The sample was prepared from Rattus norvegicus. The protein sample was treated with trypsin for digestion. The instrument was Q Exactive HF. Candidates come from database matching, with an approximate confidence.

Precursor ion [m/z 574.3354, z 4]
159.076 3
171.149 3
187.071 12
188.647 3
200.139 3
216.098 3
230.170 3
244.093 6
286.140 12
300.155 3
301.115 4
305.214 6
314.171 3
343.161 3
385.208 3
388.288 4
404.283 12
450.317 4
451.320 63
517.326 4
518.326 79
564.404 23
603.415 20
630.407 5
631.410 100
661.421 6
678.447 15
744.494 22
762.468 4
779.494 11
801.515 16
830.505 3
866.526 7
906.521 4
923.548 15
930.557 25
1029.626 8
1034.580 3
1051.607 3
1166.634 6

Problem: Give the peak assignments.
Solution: y1 +K(+304.21) = 451.320 | y2 +L = 564.404 | y3 +N = 678.447 | y4 +T = 779.494 | y5 +S = 866.526 | y6 +G = 923.548 | y7 +Q = 1051.607 | y8 +D = 1166.634 | b1 +(+304.21)-V = 404.283 | b2 +N = 518.326 | b3 +I = 631.410 | b4 +I = 744.494 | b5 +G = 801.515 | b6 +E = 930.557 | b7 +V = 1029.626 | y3-NH3 = 661.421 | y4-NH3 = 762.468 | y6-NH3 = 906.521 | y7-NH3 = 1034.580 | a3 = 603.415 | int GE-CO = 159.076 | int GE = 187.071 | int TN = 216.098 | int DQ = 244.093 | int GEV = 286.140 | int IGE = 300.155 | int DQG = 301.115 | int VVD = 314.171 | int VDQ = 343.161 | int GEVV = 385.208 | tag ion = 305.214

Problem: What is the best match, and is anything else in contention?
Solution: (+304.21)-VNIIGEVVDQGSTNLK(+304.21)
Chance of being right: 99%